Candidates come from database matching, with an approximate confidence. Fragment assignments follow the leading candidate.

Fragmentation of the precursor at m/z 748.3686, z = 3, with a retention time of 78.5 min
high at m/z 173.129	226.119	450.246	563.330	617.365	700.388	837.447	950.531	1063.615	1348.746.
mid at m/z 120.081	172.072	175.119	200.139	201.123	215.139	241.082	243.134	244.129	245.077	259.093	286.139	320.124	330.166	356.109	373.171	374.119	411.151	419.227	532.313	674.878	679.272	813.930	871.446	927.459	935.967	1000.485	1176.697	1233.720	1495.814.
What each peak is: 120.08 imm F, 175.12 y1, 215.14 int. LE-CO, 226.12 b2-H2O, 241.08 int. EE-H2O, 243.13 int. LE, 244.13 b2, 245.08 int. ED, 259.09 int. EE, 286.14 int. DGL, 320.12 int. FDG, 356.11 int. EED-H2O, 373.17 b3, 374.12 int. EED, 419.23 y6²⁺, 450.25 y3, 532.31 y8²⁺, 563.33 y4, 617.37 y10²⁺, 674.88 y11²⁺, 700.39 y5, 813.93 y13²⁺, 837.45 y6, 871.45 y14²⁺, 927.46 y15-NH3²⁺, 935.97 y15²⁺, 950.53 y7, 1000.49 y16²⁺, 1063.62 y8, 1176.70 y9, 1233.72 y10, 1348.75 y11, 1495.81 y12
Top hit: [Carbamyl]-SLEEDMFDGLILHHLFQR [0.99]
Theoretical neutral mass: 2242.0841 Da | Bonds covered: 15 of 17 | Source protein: Gamma-parvin (PARVG, Q9HBI0) | Position in protein: 67-84 | Order taken from the database: S1-L2, F16-Q17

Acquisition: The origin of the sample is Homo sapiens. Sample details: clinical group: histologically normal; time: adult; material: CD4+ T cells; extract: basic reversed-phase peptide fractionation; method: basic reversed-phase fractionation, LTQ Orbitrap Elite; fraction: 01. The protease here was trypsin. Fragmentation was carried out by HCD.